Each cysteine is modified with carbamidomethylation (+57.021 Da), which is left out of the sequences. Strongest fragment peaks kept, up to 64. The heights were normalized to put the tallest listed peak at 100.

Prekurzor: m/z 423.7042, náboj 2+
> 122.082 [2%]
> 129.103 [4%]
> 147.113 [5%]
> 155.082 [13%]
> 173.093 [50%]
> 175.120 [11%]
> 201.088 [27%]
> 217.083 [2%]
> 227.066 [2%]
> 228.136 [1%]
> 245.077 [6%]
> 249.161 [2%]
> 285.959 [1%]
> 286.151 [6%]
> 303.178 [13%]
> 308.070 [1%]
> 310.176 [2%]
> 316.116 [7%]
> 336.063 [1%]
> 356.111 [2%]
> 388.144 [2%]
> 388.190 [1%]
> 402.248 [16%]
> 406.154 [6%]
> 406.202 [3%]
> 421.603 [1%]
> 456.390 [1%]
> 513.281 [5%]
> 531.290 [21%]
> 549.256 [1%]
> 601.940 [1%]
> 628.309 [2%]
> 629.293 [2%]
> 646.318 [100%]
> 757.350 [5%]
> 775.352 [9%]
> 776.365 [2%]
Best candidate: no peptide assigned

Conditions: Sample species: Homo sapiens. enzyme=trypsin. Fragmentation was done with HCD.